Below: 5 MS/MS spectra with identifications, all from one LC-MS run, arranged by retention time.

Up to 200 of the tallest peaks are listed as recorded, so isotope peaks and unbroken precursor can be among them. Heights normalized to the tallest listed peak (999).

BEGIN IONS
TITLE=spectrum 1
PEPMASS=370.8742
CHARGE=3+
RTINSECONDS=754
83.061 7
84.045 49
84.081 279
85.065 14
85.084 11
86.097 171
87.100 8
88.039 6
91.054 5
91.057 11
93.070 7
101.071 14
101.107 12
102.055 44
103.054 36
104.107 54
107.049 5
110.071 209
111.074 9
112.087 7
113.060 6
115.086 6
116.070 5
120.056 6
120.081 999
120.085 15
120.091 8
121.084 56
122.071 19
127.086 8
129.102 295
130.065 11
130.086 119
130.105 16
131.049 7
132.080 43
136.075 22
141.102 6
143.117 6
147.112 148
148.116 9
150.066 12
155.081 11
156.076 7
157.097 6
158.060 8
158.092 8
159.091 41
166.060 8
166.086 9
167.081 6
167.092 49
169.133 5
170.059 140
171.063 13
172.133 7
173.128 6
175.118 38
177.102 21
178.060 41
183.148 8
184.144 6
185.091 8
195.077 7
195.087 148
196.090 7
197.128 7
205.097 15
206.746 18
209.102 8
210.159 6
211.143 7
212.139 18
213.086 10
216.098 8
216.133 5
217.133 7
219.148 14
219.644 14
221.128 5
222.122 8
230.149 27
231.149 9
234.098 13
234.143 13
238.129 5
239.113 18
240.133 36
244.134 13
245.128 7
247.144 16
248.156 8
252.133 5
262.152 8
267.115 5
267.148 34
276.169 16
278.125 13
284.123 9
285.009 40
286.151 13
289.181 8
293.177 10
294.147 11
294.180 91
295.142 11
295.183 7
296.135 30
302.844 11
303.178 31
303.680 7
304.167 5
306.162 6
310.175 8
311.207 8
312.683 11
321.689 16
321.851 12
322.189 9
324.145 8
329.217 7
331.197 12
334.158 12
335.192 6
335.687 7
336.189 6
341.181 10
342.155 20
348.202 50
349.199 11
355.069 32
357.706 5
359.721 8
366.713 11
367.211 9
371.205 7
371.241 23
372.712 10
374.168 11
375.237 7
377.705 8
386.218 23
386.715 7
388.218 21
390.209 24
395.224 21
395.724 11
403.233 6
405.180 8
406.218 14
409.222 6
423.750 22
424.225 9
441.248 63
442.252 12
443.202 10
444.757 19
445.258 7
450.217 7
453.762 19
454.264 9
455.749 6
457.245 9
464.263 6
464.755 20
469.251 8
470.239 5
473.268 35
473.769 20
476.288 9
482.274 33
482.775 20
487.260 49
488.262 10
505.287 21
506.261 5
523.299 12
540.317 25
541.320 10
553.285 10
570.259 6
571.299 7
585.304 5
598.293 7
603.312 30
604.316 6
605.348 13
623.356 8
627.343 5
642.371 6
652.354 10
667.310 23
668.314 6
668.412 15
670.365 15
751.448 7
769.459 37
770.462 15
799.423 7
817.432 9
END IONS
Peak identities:
imm F: 120.081
y1-H2O: 129.102
imm K-NH3: 84.081
imm H: 110.071
int. GH: 195.087
y1: 147.112
y1-NH3: 130.086
y2: 294.180
y3: 441.248
imm F+i: 121.084
int. GH-CO: 167.092
y6: 769.459
y8-H2O(2+): 473.268
int. FF-CO: 267.148
y8(2+): 482.274
int. GHT: 296.135
int. TK: 230.149
y4: 540.317
a2: 177.102
y8-H2O(2+)+i: 473.769
y8(2+)+i: 482.775
b3: 342.155
y7-H2O(2+): 444.757
y7(2+): 453.762
int. HT: 239.113
int. TK-H2O: 212.139
y1-H2O+i: 130.105
y2-H2O: 276.169
int. VF: 247.144
b6: 670.365
y5: 668.412
b2: 205.097
y6+i: 770.462
int. VF-CO: 219.148
b5(2+): 286.151
int. GHT-H2O: 278.125
imm K: 101.107
y3+i: 442.252
y8(3+): 321.851
y7(3+): 302.844
int. FF: 295.142
imm K-NH3+i: 85.084
y4+i: 541.320
b6-H2O: 652.354
b4: 443.202
b5-H2O: 553.285
y3-NH3: 424.225
imm H+i: 111.074
y1+i: 148.116
y7(2+)+i: 454.264
y8(3+)+i: 322.189
b7: 817.432
int. TKVF: 476.288
b3-H2O: 324.145
y4-NH3(2+): 262.152
int. TKV-H2O: 311.207
y2+i: 295.183
int. TKV: 329.217
b5: 571.299
b7-H2O: 799.423
y7-H2O(2+)+i: 445.258
b6(2+): 335.687
y6-H2O: 751.448
int. KVF: 375.237
int. GH+i: 196.090
b7(2+): 409.222
a6: 642.371
y3(2+): 221.128
Plausible peptides:
1. FGHTKVFFK	99%

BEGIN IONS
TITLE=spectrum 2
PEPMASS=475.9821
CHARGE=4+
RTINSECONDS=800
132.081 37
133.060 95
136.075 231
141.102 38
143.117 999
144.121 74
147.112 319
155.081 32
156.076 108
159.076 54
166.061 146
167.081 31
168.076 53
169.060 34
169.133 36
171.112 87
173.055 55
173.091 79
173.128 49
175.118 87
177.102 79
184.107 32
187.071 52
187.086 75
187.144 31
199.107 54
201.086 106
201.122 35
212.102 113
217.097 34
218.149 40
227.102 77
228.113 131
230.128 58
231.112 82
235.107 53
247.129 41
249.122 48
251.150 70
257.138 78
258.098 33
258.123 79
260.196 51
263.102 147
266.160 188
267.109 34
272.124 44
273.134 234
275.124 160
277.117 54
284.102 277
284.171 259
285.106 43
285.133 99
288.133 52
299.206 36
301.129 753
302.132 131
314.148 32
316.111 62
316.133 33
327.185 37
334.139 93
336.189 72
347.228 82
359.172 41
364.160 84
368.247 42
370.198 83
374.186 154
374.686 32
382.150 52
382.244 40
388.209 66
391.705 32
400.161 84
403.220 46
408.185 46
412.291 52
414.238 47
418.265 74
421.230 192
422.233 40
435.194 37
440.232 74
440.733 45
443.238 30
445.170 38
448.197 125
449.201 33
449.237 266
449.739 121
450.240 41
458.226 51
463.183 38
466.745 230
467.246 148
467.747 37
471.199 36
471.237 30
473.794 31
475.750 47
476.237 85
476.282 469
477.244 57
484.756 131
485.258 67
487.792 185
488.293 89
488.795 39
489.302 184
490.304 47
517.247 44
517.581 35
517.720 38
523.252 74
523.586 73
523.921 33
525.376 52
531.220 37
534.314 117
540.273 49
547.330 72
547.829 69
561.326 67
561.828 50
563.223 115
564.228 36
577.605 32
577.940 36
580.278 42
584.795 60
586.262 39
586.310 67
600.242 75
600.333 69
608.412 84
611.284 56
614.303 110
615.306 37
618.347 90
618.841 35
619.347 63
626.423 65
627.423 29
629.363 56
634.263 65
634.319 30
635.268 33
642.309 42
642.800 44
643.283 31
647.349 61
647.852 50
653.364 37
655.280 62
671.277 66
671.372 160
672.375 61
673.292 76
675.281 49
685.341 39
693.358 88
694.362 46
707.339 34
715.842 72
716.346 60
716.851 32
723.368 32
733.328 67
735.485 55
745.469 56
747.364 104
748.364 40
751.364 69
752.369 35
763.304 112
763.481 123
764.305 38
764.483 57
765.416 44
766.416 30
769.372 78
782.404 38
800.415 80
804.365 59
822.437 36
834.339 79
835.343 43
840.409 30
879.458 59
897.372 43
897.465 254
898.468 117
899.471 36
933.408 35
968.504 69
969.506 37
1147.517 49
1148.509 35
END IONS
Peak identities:
a2: 143.117
y1: 147.112
y7(2+): 449.237
y2: 284.171
y7: 897.465
imm Y: 136.075
y3: 421.230
y2-H2O: 266.160
y5: 671.372
y8(2+): 484.756
int. YHF: 448.197
y7(2+)+i: 449.739
y4: 534.314
y7+i: 898.468
int. YHFD: 563.223
int. PEHLH: 614.303
int. FDA: 334.139
b2: 171.112
int. HFD: 400.161
int. PEH: 364.160
y6: 800.415
y13(3+): 523.252
a2+i: 144.121
y7-H2O(2+): 440.232
y13(3+)+i: 523.586
y12(2+): 715.842
y5(2+): 336.189
y8: 968.504
int. PEHLHH: 751.364
b6: 733.328
y8(2+)+i: 485.258
int. HLH: 388.209
int. DAE: 316.111
y5+i: 672.375
y10(2+): 584.795
y12(2+)+i: 716.346
y7-H2O: 879.458
b7: 804.365
int. PEHL: 477.244
y9-H2O(2+): 540.273
y3-H2O: 403.220
y7-H2O(2+)+i: 440.733
int. AEA: 272.124
int. EHLH: 517.247
y11(2+): 642.309
y7(2+)+2i: 450.240
y3+i: 422.233
y6-H2O: 782.404
int. FDAE: 463.183
y8+i: 969.506
int. APEH: 435.194
int. PEHLH+i: 615.306
y7+2i: 899.471
int. HFDA: 471.199
y14(3+)+i: 577.940
int. YHFD+i: 564.228
b8: 933.408
int. PEHLHH+i: 752.369
int. YHF+i: 449.201
y13(3+)+2i: 523.921
y12(2+)+2i: 716.851
y14(3+): 577.605
y6-H2O(2+): 391.705
a4: 443.238
b4: 471.237
Plausible peptides:
1. GLYHFDAEAPEHLHHK	99%

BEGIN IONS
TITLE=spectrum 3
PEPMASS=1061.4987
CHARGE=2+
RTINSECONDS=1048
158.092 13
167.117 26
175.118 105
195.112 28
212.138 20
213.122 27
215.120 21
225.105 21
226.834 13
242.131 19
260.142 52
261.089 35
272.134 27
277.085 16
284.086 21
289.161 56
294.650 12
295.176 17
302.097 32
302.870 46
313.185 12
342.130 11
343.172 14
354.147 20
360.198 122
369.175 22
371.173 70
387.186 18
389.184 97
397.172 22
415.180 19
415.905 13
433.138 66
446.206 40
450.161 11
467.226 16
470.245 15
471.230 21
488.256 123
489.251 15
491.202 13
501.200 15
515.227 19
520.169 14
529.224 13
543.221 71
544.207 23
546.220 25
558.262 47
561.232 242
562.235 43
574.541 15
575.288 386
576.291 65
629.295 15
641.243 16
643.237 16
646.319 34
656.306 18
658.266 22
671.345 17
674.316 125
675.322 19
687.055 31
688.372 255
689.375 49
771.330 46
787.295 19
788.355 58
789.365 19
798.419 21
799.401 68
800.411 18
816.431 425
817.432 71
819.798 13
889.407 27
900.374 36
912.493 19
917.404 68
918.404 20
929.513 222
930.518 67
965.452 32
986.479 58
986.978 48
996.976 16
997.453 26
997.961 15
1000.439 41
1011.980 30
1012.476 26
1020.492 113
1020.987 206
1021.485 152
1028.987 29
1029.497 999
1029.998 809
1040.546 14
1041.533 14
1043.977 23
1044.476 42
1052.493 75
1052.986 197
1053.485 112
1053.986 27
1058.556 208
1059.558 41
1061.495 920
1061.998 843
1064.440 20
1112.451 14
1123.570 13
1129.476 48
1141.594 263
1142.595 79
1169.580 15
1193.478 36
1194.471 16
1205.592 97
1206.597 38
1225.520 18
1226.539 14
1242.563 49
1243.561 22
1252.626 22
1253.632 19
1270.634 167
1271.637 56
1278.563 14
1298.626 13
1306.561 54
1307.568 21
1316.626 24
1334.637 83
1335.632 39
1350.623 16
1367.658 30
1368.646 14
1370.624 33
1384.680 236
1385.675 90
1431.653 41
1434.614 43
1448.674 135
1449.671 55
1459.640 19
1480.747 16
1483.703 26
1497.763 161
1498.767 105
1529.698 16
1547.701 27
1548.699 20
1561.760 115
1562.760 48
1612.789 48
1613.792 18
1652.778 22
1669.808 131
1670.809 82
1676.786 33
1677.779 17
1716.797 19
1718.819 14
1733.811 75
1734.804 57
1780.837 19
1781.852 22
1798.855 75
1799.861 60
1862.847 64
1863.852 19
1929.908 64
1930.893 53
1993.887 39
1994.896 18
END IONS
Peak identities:
precursor-CH4SO(2+): 1029.497
precursor(2+): 1061.495
precursor(2+)+i: 1061.998
precursor-CH4SO(2+)+i: 1029.998
y7: 816.431
y5: 575.288
y10-CH4SO: 1141.594
y6: 688.372
b5: 561.232
y12-CH4SO: 1384.680
y8: 929.513
y9: 1058.556
precursor-NH3(2+): 1052.986
y11-CH4SO: 1270.634
y13-CH4SO: 1497.763
y12: 1448.674
y15-CH4SO: 1669.808
b6: 674.316
y4: 488.256
y3: 360.198
y13: 1561.760
precursor-NH3(2+)+i: 1053.485
y13-CH4SO+i: 1498.767
y1: 175.118
b3: 389.184
y10: 1205.592
y12-CH4SO+i: 1385.675
y11: 1334.637
y15-CH4SO+i: 1670.809
y10-CH4SO+i: 1142.595
y15: 1733.811
y16-CH4SO: 1798.855
precursor-H2O(2+): 1052.493
y7+i: 817.432
b5-H2O: 543.221
b3-H2O: 371.173
b8: 917.404
y7-NH3: 799.401
y8+i: 930.518
int. MEGD: 433.138
y5+i: 576.291
y16: 1862.847
y16-CH4SO+i: 1799.861
b7: 788.355
y15+i: 1734.804
y2: 289.161
y11-CH4SO+i: 1271.637
y12+i: 1449.671
b11: 1306.561
b2: 260.142
b11-CH4SO: 1242.563
y6+i: 689.375
y13+i: 1562.760
b10-CH4SO: 1129.476
y14-CH4SO: 1612.789
y5-NH3: 558.262
b7-NH3: 771.330
b5+i: 562.235
b12: 1434.614
b9-CH4SO: 1000.439
y12-NH3: 1431.653
y9+i: 1059.558
b4: 446.206
y11+i: 1335.632
y17: 1993.887
y10+i: 1206.597
b8-NH3: 900.374
b10: 1193.478
int. ME: 261.089
a6: 646.319
b12-CH4SO: 1370.624
y14: 1676.786
y17-CH4SO(2+): 965.452
int. EGD: 302.097
b13: 1547.701
a8: 889.407
y2-NH3: 272.134
precursor-NH3(2+)+2i: 1053.986
b13-CH4SO: 1483.703
y17(2+): 997.453
y11-H2O: 1316.626
b5-NH3: 544.207
b11-CH4SO+i: 1243.561
b11+i: 1307.568
y4-NH3: 471.230
int. EGD-H2O: 284.086
y7-H2O: 798.419
b8+i: 918.404
b9: 1064.440
b13+i: 1548.699
b6+i: 675.322
b7+i: 789.365
y8-NH3: 912.493
y16+i: 1863.852
int. EGDL: 415.180
b2-H2O: 242.131
b6-H2O: 656.306
y7-NH3+i: 800.411
y17+i: 1994.896
y14-CH4SO+i: 1613.792
y6-NH3: 671.345
y14+i: 1677.779
int. EM[Oxidation]: 277.085
b10+i: 1194.471
b13-H2O: 1529.698
y17(2+)+i: 997.961
y4-H2O: 470.245
y3-NH3: 343.172
a11: 1278.563
y9-NH3: 1041.533
y9-H2O: 1040.546
int. NEM[Oxidation]E: 520.169
y1-NH3: 158.092
Plausible peptides:
1. KMEGDLNEM[Oxidation]EIQLSQANR	99%

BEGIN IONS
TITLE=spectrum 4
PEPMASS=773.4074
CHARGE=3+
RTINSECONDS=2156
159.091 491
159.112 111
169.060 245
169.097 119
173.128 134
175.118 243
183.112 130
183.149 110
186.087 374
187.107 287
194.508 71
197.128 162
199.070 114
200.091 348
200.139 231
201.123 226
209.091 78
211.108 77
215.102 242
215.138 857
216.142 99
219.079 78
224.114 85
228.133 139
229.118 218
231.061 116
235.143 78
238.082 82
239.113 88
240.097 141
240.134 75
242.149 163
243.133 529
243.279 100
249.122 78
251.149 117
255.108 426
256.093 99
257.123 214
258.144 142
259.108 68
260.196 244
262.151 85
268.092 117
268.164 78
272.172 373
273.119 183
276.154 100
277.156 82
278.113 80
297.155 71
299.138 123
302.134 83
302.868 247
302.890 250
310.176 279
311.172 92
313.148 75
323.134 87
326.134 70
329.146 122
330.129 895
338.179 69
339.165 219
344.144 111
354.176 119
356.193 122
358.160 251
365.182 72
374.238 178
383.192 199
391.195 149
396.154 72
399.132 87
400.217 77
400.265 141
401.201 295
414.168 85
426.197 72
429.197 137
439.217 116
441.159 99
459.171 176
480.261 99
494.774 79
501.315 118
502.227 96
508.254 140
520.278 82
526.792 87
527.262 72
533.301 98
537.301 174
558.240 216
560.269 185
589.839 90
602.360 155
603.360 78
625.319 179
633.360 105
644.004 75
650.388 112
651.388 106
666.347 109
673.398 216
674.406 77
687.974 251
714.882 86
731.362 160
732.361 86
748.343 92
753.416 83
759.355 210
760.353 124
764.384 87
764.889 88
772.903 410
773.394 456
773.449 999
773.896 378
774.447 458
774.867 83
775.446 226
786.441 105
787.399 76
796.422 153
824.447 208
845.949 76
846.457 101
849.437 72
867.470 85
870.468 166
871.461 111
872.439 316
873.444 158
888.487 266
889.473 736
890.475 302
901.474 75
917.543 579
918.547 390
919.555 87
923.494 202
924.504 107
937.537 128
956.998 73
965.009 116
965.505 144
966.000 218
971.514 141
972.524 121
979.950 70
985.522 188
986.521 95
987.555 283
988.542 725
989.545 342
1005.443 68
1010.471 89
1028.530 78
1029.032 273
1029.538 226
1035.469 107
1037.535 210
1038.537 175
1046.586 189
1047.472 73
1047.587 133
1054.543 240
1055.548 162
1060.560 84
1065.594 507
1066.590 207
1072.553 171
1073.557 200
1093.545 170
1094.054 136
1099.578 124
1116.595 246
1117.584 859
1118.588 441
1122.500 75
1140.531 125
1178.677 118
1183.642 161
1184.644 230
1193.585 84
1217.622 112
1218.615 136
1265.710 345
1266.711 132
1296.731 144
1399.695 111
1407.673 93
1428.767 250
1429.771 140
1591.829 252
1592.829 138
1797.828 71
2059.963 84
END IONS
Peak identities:
y10: 1065.594
b3-H2O: 255.108
b2: 186.087
y12: 1265.710
y14: 1591.829
y13: 1428.767
b2-NH3: 169.060
y17-H2O(2+)+2i: 966.000
y7: 824.447
y10+i: 1066.590
b3: 273.119
y5: 625.319
y14(2+): 796.422
y17-H2O(2+)+i: 965.505
y2-H2O: 258.144
y13+i: 1429.771
y14+i: 1592.829
y12+i: 1266.711
y8: 937.537
b10: 1140.531
b4-H2O: 354.176
y11: 1178.677
y3: 439.217
y17-H2O(2+): 965.009
y12(2+): 633.360
y15(2+)+i: 846.457
y2: 276.154
b3-NH3: 256.093
y10(2+): 533.301
y11(2+): 589.839
y13(2+): 714.882
y6: 753.416
y4-H2O: 520.278
y3-H2O(2+): 211.108
y15(2+): 845.949
y16-NH3(2+): 901.474
Plausible peptides:
1. GQSVQQVYYSIGALAKSVYEK	99%

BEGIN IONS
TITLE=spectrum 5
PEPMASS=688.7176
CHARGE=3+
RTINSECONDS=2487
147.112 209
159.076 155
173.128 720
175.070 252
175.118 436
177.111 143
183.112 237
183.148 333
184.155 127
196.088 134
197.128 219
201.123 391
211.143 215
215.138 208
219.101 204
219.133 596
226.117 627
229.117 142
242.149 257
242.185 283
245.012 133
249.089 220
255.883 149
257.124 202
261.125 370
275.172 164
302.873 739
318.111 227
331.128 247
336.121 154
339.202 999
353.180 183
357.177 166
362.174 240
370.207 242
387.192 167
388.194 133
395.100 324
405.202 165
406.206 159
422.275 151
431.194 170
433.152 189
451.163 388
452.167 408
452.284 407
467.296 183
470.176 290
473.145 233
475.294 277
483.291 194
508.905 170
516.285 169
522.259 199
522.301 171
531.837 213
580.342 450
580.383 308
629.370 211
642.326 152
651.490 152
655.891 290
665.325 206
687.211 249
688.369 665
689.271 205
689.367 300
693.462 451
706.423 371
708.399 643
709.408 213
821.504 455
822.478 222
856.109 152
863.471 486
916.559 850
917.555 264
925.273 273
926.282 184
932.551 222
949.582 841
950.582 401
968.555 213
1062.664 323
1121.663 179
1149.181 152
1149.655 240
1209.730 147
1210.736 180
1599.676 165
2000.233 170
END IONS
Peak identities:
b8: 949.582
y2: 219.133
b6: 693.462
b8+i: 950.582
y2-H2O: 201.123
b9: 1062.664
b5: 580.383
b11(2+): 655.891
b2: 242.185
b8(2+): 475.294
b8-NH3: 932.551
b9(2+): 531.837
b4: 467.296
b10+i: 1210.736
b10: 1209.730
Plausible peptides:
1. KIPQILQQIFTSTM[Oxidation]LSSI	99%
Another precursor seems to contribute: IDLRPVLGEGVPILASFLR (3+), giving y1 175.118, b2 229.117, y4 522.301, y6 706.423, y8 916.559, b11 1149.655

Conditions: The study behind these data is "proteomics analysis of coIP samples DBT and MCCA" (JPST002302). Species of origin: Mus musculus. Conditions of this sample: genotype: wild type; treatment: anti-MCCA antibody pull-down. Proteolytic enzyme: trypsin. Fragment spectra were generated by HCD and measured on Q Exactive.